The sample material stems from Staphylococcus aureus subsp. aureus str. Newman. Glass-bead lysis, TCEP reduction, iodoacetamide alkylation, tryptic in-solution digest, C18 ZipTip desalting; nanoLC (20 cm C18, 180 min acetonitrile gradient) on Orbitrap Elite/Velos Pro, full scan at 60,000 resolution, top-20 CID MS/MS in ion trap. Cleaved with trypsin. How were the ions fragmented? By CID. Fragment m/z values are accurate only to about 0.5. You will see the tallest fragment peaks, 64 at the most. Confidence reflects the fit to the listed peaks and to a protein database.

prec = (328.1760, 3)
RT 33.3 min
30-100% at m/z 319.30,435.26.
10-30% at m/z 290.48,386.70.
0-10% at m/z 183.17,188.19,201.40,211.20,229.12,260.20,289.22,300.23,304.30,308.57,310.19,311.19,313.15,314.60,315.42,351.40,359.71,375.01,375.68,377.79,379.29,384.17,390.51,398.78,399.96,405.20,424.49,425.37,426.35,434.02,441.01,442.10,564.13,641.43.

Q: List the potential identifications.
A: IPMSEHIR (0.95)

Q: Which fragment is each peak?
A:
y3: 425.37
y6++: 386.70
y7++: 435.26
y7+++: 290.48

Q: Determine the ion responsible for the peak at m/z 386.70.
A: The peak at m/z 386.70 is assigned to y6++, which represents the last 6 residues (MSEHIR), charge 2+.

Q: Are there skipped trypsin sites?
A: No site was missed.